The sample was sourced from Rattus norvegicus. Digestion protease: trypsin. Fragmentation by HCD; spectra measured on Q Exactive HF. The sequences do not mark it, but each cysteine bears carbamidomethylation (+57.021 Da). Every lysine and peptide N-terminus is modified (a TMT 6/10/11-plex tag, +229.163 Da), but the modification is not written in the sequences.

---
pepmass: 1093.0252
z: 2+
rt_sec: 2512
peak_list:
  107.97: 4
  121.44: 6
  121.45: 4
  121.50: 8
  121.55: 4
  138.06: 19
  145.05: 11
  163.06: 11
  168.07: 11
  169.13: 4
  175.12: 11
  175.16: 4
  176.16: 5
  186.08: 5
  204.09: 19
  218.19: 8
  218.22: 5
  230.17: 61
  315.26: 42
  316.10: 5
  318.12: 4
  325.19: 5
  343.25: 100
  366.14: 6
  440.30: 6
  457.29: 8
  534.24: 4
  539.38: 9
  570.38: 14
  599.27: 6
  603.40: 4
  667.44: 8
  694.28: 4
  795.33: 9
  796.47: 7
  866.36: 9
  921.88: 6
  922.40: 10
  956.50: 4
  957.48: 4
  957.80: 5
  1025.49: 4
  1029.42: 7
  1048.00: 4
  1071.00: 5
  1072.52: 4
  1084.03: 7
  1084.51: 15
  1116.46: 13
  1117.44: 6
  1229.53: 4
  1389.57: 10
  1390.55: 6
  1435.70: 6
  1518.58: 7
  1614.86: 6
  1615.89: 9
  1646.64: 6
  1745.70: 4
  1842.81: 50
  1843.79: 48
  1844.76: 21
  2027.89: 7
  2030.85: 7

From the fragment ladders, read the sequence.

With m/z 1093.0252 and charge 2+, the precursor has a neutral mass of 2184.036 Da.

y-ion series, C-terminus onward, starting at 19.018 (water plus a proton):
y1 175.12: +156.10 = R
y(n) 534.24: +359.12 = an unread stretch
y(n) 694.28: +160.04 = C(+57.02)
y(n) 795.33: +101.05 = T
y(n) 866.36: +71.03 = A
y(n) 1029.42: +163.06 = Y
y(n) 1116.46: +87.04 = S
y(n) 1229.53: +113.07 = L/I
y(n) 1389.57: +160.04 = C(+57.02)
y(n) 1842.81: +453.24 = an unread stretch
Between the last y ion and the whole peptide (MH+): 342.23 = L/I with the terminal +229.16

The b ladder begins at 1.007 (a proton) and is read from the N-terminus:
b1 343.25: +342.24 = L/I with the terminal +229.16
b2 440.30: +97.05 = P
b3 539.38: +99.08 = V
b4 667.44: +128.06 = Q
b5 796.47: +129.03 = E
b6 956.50: +160.03 = C(+57.02)

From these steps alone: LPVQECLSYATC<gap 359.12>R. L = Leu or Ile.

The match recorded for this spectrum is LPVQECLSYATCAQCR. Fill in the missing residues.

AQC[Carbamidomethyl] accounts for the 359.12 gap (calc. 359.126).
Total: 2184.033 Da calculated, 2184.036 Da from the precursor.

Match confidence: high
Peak labels: 175.12 (y1); 230.17 (whole tag); 315.26 (a1); 318.12 (y2-NH3); 325.19 (PVQ internal); 343.25 (b1); 440.30 (b2); 534.24 (y4); 539.38 (b3); 667.44 (b4); 694.28 (y5); 795.33 (y6); 796.47 (b5); 866.36 (y7); 921.88 (y15(2+)); 956.50 (b6); 1029.42 (y8); 1084.03 (parent-H2O(2+)); 1084.51 (parent-NH3(2+)); 1116.46 (y9); 1229.53 (y10); 1389.57 (y11); 1518.58 (y12); 1646.64 (y13); 1842.81 (y15)